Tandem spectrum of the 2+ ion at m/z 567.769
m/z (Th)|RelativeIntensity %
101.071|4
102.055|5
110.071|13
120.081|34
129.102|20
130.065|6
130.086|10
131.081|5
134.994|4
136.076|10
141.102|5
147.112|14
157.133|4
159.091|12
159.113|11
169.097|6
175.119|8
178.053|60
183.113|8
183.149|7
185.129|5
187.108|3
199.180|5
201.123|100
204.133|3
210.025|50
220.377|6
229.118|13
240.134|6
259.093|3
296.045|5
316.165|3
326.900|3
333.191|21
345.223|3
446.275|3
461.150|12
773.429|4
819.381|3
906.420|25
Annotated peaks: {"147.112": "y1", "333.191": "y2", "446.275": "y3", "819.381": "y6", "906.420": "y7", "229.118": "b2", "129.102": "y1-H2O", "130.086": "y1-NH3", "316.165": "y2-NH3", "201.123": "a2", "461.150": "int(SDEE)", "102.055": "Imm-E", "159.091": "Imm-W"}
Candidate: DLSDEEIWK (0.99)
Modified residues: none | Molecular formula: C50H75N11O19 | Share of listed intensity explained: 46% | Backbone bonds with an ion: 5 of 8

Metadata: The sample was digested using trypsin. Recorded on Orbitrap Fusion. Processing: isotope clusters collapsed and converted to charge 1; other peaks left as measured.